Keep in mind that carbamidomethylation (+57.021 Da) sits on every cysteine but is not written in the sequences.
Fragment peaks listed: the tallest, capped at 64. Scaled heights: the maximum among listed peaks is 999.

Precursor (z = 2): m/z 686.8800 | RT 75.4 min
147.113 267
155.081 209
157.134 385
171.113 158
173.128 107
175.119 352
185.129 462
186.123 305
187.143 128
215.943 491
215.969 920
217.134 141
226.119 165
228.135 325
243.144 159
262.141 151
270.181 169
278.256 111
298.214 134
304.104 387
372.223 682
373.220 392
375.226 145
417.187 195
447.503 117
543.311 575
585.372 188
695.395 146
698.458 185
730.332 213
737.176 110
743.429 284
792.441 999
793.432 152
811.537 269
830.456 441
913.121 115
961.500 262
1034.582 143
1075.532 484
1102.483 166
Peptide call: ALINMSSLPALDK
Estimated probability: 99%
Competing matches: none found
Formula: C60H105N15O19S | Mass error: +1.6 ppm | Share of listed intensity explained: 36% | Bonds covered: 8 of 12 | Protein match: Nuclear cap-binding protein subunit 3 (NCBP3, E1BM89) | Protein positions: 172-184 | Species: Bos taurus | Residues whose order the peaks leave open: A1-L2, M5-S6, S7-L8, P9-A10
Labelled peaks: y7^2+ at 372.223 | y5 at 543.311 | y10 at 1075.532 | b2 at 185.129 | b8 at 830.456 | a2 at 157.134 | y7 at 743.429 | y1 at 147.113 | y9 at 961.500 | y2 at 262.141 | y3 at 375.226 | b3 at 298.214

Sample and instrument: Source organism: Bos taurus. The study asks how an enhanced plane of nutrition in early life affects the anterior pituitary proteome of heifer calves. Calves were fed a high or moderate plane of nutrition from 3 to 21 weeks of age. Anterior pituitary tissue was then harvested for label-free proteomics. The proteins had been digested by trypsin. Run on Q Exactive HF, fragmented with HCD.